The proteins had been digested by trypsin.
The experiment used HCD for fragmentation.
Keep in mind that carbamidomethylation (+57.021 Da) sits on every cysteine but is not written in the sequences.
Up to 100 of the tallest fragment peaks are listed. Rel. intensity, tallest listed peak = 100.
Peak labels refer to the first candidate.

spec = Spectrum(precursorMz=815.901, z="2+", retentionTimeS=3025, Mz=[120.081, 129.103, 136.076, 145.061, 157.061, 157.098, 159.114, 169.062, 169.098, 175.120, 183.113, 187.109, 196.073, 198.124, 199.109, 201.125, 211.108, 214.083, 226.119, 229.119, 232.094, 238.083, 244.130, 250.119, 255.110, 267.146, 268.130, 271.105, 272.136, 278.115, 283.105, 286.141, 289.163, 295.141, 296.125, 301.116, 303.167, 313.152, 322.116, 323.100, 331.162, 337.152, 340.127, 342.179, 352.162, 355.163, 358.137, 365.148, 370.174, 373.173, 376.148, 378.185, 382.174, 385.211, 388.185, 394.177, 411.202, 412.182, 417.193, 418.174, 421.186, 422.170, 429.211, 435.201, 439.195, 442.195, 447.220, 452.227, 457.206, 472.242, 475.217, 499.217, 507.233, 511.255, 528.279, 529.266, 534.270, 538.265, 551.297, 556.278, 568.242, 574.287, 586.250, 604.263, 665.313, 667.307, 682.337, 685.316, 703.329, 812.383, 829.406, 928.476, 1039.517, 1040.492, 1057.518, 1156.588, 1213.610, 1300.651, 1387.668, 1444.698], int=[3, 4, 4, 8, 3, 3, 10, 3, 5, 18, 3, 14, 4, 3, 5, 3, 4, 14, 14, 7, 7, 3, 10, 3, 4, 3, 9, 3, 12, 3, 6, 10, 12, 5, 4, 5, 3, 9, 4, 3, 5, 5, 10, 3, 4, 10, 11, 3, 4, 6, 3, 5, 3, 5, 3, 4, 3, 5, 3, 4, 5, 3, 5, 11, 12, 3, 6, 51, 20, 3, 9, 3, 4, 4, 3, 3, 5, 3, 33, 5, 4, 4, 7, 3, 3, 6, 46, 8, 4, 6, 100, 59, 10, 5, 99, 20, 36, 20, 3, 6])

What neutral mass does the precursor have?
M = (m/z − 1.00728) × 2 = 1629.787 Da.

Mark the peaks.
175.120 -> y1 | 289.163 -> y2 | 452.227 -> y3 | 551.297 -> y4 | 682.337 -> y5 | 829.406 -> y6 | 928.476 -> y7 | 1057.518 -> y8 | 529.266 -> y8 2+ | 1156.588 -> y9 | 1213.610 -> y10 | 1300.651 -> y11 | 1387.668 -> y12 | 1444.698 -> y13 | 187.109 -> b2 | 244.130 -> b3 | 331.162 -> b4 | 475.217 -> b6 | 574.287 -> b7 | 703.329 -> b8 | 272.136 -> y2-NH3 | 435.201 -> y3-NH3 | 534.270 -> y4-NH3 | 665.313 -> y5-NH3 | 812.383 -> y6-NH3 | 1039.517 -> y8-H2O | 1040.492 -> y8-NH3 | 169.098 -> b2-H2O | 226.119 -> b3-H2O | 313.152 -> b4-H2O | 457.206 -> b6-H2O | 556.278 -> b7-H2O | 685.316 -> b8-H2O | 159.114 -> a2 | 303.167 -> a4 | 447.220 -> a6 | 129.103 -> internal GV-CO | 145.061 -> internal SG | 157.098 -> internal GV | 201.125 -> internal VE-CO | 211.108 -> internal VE-H2O | 214.083 -> internal SGS-H2O | 229.119 -> internal VE | 232.094 -> internal SGS | 250.119 -> internal YN-CO | 268.130 -> internal GVE-H2O | 278.115 -> internal YN | 286.141 -> internal GVE | 373.173 -> internal SGVE | 378.185 -> internal VFM | 385.211 -> internal GVEV | 507.233 -> internal EVFM | 120.081 -> imm(F) | 136.076 -> imm(Y)

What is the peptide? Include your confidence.
VSGSSGVEVFMVYNR (99%)

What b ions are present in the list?
b2, b3, b4, b6, b7 and b8.

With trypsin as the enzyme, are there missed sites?
Missed sites: 0.

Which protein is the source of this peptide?
Protein-arginine deiminase type-1 (PADI1, Q9ULC6), residues 42 to 56.